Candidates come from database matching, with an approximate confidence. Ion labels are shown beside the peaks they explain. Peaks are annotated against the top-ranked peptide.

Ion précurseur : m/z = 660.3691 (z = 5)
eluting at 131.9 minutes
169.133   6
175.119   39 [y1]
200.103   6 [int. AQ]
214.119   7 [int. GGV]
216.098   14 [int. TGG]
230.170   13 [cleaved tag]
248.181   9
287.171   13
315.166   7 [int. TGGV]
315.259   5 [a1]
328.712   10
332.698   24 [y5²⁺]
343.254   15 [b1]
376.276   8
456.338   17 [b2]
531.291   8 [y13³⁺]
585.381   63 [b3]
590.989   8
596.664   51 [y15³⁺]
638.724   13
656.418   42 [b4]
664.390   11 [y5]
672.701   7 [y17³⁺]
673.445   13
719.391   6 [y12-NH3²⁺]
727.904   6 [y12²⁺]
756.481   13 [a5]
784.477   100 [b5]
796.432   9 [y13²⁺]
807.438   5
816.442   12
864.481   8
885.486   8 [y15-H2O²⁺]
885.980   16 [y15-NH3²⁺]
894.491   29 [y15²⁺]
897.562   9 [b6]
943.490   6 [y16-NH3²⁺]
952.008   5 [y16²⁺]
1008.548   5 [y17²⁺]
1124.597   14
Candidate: (tmt)-LLEAQIATGGVIDPVHSHRVPVDVAYRR (0.90)
Modified residues: a TMT 6/10/11-plex tag on the N-terminus
Chemical formula: C144[13C]4H242N43[15N]O41
Calculated monoisotopic mass: 3296.8309 Da
Precursor error: -6.6 ppm

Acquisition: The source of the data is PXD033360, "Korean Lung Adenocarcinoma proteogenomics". Sample from Homo sapiens. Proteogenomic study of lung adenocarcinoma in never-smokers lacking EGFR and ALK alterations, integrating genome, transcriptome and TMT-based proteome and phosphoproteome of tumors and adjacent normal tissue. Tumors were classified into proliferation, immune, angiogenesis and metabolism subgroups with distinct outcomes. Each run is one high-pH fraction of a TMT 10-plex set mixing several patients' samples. Sample details: material: lung tissue; clinical group: never-smoker lung adenocarcinoma without EGFR or ALK alteration; extract: tryptic peptides, high-pH reversed-phase fraction, global proteome; fraction: 6. The digesting enzyme was trypsin. Spectra were recorded on Q Exactive using HCD fragmentation.